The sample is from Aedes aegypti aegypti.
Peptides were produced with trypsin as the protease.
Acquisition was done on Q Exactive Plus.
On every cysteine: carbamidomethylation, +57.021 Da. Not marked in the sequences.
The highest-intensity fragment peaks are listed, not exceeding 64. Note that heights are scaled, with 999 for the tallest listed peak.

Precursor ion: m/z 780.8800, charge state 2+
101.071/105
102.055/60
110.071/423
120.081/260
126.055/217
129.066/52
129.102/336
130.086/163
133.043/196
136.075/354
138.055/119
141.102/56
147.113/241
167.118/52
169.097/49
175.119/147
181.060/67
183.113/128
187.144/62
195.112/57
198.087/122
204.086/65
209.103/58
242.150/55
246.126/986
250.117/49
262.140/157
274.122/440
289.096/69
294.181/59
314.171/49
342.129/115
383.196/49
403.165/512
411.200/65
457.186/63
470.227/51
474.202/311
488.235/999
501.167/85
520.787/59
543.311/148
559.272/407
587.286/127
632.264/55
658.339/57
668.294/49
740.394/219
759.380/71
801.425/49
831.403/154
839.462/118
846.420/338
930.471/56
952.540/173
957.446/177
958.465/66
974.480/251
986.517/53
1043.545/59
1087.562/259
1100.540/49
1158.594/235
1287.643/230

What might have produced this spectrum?
1) CLEALQSTVAPEDK (confidence 99%)

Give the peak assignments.
ion	m/z
y(1)	147.113
y(2)	262.140
y(4)	488.235
y(5)	559.272
y(6)	658.339
y(8)	846.420
y(9)	974.480
y(10)	1087.562
y(11)	1158.594
y(12)	1287.643
b(2)	274.122
b(3)	403.165
b(4)	474.202
b(5)	587.286
y(1)-H2O	129.102
y(1)-NH3	130.086
y(4)-H2O	470.227
y(9)-NH3	957.446
a(1)	133.043
a(2)	246.126
int AP-CO	141.102
int AP	169.097
int LQ	242.150
int LEA	314.171
int PED	342.129
imm(Q)	101.071
imm(E)	102.055

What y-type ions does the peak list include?
y1, y2, y4, y5, y6, y8, y9, y10, y11 and y12.

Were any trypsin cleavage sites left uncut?
There are none.

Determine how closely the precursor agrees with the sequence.
m/z calculated: 780.8823. Resulting error: -3.0 ppm.